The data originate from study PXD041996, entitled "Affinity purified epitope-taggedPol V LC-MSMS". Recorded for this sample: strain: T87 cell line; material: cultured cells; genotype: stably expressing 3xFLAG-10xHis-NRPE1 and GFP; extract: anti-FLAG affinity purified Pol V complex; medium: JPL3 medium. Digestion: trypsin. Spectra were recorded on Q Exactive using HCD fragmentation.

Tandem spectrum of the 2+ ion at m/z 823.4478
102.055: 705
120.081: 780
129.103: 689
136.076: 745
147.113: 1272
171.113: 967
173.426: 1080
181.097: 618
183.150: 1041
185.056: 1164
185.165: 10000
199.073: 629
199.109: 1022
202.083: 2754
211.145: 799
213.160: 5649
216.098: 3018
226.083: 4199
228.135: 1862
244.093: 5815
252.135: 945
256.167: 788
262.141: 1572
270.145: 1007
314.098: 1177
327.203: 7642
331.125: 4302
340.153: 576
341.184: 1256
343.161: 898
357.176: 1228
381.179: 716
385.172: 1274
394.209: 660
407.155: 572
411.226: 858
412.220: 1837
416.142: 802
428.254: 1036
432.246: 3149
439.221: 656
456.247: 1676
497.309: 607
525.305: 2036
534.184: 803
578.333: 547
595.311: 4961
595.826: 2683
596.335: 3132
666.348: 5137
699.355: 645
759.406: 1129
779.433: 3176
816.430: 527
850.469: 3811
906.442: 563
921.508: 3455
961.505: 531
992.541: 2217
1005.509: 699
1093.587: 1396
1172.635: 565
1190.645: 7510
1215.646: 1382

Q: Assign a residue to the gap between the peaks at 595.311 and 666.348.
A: gap=71.037; residue=alanine (A); residue mass=71.037

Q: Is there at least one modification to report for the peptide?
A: No reportable modification.

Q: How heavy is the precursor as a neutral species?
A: That works out to 1644.881 Da: (m/z − 1.00728) × 2.

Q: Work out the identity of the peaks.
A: 102.06 = immonium E, 129.10 = y1-H2O, 136.08 = immonium Y, 147.11 = y1, 256.17 = internal-AAI, 262.14 = y2, 327.20 = internal-AAIA, 357.18 = internal-INE, 385.17 = internal-EPTG, 432.25 = y4, 595.31 = y5, 666.35 = y6, 779.43 = y7, 850.47 = y8, 921.51 = y9, 961.51 = y10-NH3

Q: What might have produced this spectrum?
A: IINEPTGAAIAYGLDK (confidence 99%)

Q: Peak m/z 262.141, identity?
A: The identity of the m/z 262.141 peak is y2: the last 2 residues (DK), charge 1+.